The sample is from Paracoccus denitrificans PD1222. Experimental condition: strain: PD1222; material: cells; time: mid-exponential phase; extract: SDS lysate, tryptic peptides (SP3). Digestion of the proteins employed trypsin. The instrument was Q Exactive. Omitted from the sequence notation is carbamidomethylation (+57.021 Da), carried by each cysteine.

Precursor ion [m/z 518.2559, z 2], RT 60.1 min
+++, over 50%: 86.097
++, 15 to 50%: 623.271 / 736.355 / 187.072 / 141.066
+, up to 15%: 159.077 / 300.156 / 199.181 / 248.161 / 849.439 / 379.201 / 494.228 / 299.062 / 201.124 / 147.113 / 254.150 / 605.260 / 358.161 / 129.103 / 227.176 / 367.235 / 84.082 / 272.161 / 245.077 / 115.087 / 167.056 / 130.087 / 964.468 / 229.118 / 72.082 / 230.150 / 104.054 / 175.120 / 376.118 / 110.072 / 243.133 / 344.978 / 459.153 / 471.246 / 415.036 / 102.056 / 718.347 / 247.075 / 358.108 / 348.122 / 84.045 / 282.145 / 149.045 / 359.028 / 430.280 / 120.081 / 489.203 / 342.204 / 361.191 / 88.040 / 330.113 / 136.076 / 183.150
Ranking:
1. ADLLEDMTK | firm
Precursor error: +1.8 ppm; Intensity explained: 84%; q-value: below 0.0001; Protein match: ATP synthase subunit alpha (atpA, A1B8N8); Neutral mass: 1034.497 Da; Order taken from the database: none
Fragment ions: 84.045 = immonium E-H2O, 84.082 = immonium K-NH3, 86.097 = immonium L/I, 88.040 = immonium D, 102.056 = immonium E, 104.054 = immonium M, 129.103 = y1-H2O, 130.087 = y1-NH3, 147.113 = y1, 159.077 = a2, 187.072 = b2, 199.181 = LL-CO internal, 201.124 = DL-CO internal, 227.176 = LL internal, 229.118 = DL internal, 230.150 = y2-H2O, 243.133 = LE internal, 245.077 = ED internal, 247.075 = DM internal, 248.161 = y2, 272.161 = a3, 282.145 = b3-H2O, 300.156 = b3, 330.113 = DMT-H2O internal, 342.204 = DLL internal, 348.122 = DMT internal, 358.108 = EDM-H2O internal, 358.161 = LED internal, 361.191 = y3-H2O, 376.118 = EDM internal, 379.201 = y3, 471.246 = DLLE internal, 489.203 = LEDM internal, 494.228 = y4, 605.260 = y5-H2O, 623.271 = y5, 718.347 = y6-H2O, 736.355 = y6, 849.439 = y7, 964.468 = y8